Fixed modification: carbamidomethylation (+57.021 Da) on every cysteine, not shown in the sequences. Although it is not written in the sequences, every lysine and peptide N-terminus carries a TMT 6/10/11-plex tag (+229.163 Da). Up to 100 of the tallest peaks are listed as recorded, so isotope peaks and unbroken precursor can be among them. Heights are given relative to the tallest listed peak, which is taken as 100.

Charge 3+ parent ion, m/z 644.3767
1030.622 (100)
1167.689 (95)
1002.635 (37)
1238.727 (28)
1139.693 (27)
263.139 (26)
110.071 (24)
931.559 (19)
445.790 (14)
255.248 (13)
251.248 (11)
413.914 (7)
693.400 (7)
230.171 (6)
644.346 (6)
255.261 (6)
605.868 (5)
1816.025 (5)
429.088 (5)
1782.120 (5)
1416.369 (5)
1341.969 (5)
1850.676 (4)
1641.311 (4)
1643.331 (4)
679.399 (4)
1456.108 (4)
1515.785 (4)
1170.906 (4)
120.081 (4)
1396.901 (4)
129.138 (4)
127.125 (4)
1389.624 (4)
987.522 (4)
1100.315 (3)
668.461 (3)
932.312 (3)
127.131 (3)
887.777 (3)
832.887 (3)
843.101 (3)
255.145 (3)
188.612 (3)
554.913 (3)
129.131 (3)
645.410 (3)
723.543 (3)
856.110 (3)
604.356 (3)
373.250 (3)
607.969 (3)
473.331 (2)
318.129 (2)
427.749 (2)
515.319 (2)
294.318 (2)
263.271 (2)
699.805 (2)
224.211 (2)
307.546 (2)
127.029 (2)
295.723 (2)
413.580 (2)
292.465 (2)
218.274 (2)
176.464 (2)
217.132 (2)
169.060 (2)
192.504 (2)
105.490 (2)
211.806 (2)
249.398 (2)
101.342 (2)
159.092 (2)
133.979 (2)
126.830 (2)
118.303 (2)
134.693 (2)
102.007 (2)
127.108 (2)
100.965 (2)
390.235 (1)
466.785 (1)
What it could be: no confident match
Observed mass: 1930.108 Da

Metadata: Organism(s): Cyprinodon variegatus. Sample conditions: run type: fraction series; material: liver; sex: male; TMT mix: 5 ethinyl estradiol 100 ng/L pools and 5 solvent control (DMSO) pools; time: 7 days exposure. Proteolytic enzyme: trypsin. MS instrument: LTQ Orbitrap Elite.